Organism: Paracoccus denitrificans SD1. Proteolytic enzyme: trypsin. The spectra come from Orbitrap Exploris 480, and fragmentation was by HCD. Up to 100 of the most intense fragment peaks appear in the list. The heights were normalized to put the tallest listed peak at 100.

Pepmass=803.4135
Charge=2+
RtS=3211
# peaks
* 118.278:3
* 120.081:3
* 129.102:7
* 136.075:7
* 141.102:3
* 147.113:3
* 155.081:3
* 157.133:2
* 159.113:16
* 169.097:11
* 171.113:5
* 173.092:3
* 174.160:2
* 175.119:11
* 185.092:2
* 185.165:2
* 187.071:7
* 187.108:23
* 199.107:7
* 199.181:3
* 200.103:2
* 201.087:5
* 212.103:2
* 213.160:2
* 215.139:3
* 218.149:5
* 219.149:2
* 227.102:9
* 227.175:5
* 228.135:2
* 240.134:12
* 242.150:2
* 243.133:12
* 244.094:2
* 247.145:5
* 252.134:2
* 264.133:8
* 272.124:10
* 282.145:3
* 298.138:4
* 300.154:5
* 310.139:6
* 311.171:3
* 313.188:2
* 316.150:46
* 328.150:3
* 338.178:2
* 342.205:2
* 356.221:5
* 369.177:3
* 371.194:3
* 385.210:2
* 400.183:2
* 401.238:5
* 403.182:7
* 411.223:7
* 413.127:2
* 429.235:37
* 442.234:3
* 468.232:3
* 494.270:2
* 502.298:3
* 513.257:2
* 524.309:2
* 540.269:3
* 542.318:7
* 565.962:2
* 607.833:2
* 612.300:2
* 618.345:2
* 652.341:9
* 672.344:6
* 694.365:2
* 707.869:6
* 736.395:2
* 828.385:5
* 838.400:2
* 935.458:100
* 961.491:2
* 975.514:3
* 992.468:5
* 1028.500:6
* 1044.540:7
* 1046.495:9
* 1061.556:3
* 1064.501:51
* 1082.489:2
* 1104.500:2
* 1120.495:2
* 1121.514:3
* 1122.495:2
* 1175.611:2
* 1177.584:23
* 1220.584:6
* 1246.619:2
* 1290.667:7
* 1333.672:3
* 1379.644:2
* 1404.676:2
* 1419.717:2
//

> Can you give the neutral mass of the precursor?
By the relation M = (m/z − 1.00728) × 2, M is 1604.812 Da.

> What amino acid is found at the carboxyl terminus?
R, arginine.

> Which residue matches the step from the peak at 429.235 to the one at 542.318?
The match is leucine or isoleucine (L/I): gap 113.083, residue mass 113.084.

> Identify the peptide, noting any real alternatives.
SVELIEPGESAGVYR
Probability: 90%

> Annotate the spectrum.
136.08 → imm(Y)
155.08 → int PG
159.11 → a2
169.10 → b2-H2O
175.12 → y1
187.07 → int GE
187.11 → b2
199.11 → int EP-CO
199.18 → int LI-CO
215.14 → int EL-CO
227.10 → int EP
227.18 → int LI
228.14 → int AGV
243.13 → int EL
298.14 → b3-H2O
316.15 → b3
338.18 → y2
342.21 → int VEL
401.24 → a4
411.22 → b4-H2O
429.24 → b4
468.23 → y9(2+)
494.27 → y4
524.31 → b5-H2O
542.32 → b5
652.34 → y6
838.40 → y8
935.46 → y9
1046.50 → y10-H2O
1064.50 → y10
1177.58 → y11
1290.67 → y12
1419.72 → y13

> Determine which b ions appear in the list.
b2, b3, b4 and b5.

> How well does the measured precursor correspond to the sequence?
Expected m/z 803.4096; deviation +4.9 ppm.

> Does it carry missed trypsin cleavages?
Count: 0.